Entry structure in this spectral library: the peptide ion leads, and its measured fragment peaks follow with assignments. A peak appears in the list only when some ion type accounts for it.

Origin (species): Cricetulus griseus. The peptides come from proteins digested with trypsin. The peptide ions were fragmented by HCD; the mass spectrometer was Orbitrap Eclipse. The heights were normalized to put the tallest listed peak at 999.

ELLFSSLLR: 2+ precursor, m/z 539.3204
722.4200 <999> <y6>
575.3522 <895> <y5>
835.5042 <595> <y7>
215.1393 <564> <a2>
243.1343 <408> <b2>
120.0809 <317> <immonium F>
488.3196 <200> <y4>
233.1651 <151> <int LF-CO>
338.2080 <144> <b3-H2O>
175.1191 <135> <y1>
225.1237 <113> <b2-H2O>
261.1602 <75> <int LF>
356.2187 <72> <b3>
288.2037 <56> <y2>
361.7143 <50> <y6++>
401.2879 <45> <y3>
485.2767 <45> <b4-H2O>
409.2508 <43> <y7-H2O++>
235.1080 <43> <int FS>
199.1808 <40> <int LL-CO>
704.4091 <38> <y6-H2O>
227.1759 <26> <int LL>
201.1236 <23> <int SL>
557.3401 <23> <y5-H2O>
Estimated confidence: very high, 99%

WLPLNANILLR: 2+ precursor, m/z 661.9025
1023.6315 <999> <y9>
512.3201 <977> <y9++>
272.1759 <702> <a2>
300.1714 <473> <b2>
813.4954 <473> <y7>
175.1192 <244> <y1>
926.5806 <186> <y8>
159.0919 <140> <immonium W>
699.4522 <102> <y6>
628.4157 <82> <y5>
325.1877 <66> <int PLN>
Estimated confidence: very high, 99%

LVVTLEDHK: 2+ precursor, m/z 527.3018
841.4418 <999> <y7>
185.1651 <886> <a2>
129.1024 <681> <y1-H2O>
213.1600 <666> <b2>
742.3736 <572> <y6>
147.1130 <474> <y1>
284.1722 <271> <y2>
173.1287 <248> <int VT-CO>
130.0864 <242> <y1-NH3>
110.0714 <221> <immonium H>
641.3263 <214> <y5>
421.2253 <209> <y7++>
518.2939 <143> <prec-H2O++>
201.1237 <133> <int VT>
823.4309 <121> <y7-H2O>
940.5098 <81> <y8>
215.1394 <75> <int TL>
724.3632 <75> <y6-H2O>
470.7586 <70> <y8++>
399.1994 <64> <y3>
312.2287 <63> <b3>
266.1615 <62> <y2-H2O>
102.0551 <56> <immonium E>
Estimated confidence: very high, 99%

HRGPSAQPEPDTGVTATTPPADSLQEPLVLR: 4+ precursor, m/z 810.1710
717.9022 <999> <y13++>
597.4092 <649> <y5>
854.5108 <644> <y7>
893.4305 <462> <b18-H2O++>
902.4355 <385> <b18++>
726.4519 <374> <y6>
842.9062 <303> <b17-H2O++>
1434.7963 <236> <y13>
734.3693 <224> <b7>
715.3456 <222> <b14++>
381.1775 <213> <int PPAD>
1127.0304 <202> <b23-H2O++>
1337.7426 <183> <y12>
801.3890 <182> <b16++>
480.7364 <177> <b9++>
1136.0369 <174> <b23++>
960.4661 <162> <b9>
851.9110 <156> <b17++>
468.2091 <136> <int PPADS>
665.8118 <135> <b13++>
765.8679 <135> <b15++>
367.6886 <134> <b7++>
756.8639 <131> <b15-H2O++>
288.2033 <123> <y2>
1054.6277 <122> <y9>
792.3835 <122> <b16-H2O++>
175.1188 <107> <y1>
967.5939 <100> <y8>
1169.6543 <99> <y10>
299.2081 <91> <y5++>
1092.5209 <85> <b22++>
1193.0807 <84> <b24++ M+1>
708.8964 <83> <y13-H2O++>
1035.5078 <83> <b21++ M+1>
837.4860 <71> <y7-NH3>
418.7536 <64> <y7-H2O++>
266.1497 <62> <int PPA>
256.1293 <61> <int PSA>
1172.5441 <59> <b11>
1035.0044 <58> <b21++>
387.2720 <57> <y3>
1184.0743 <53> <b24-NH3++>
669.3764 <53> <y12++>
1192.5784 <51> <b24++>
Estimated confidence: very high, 99%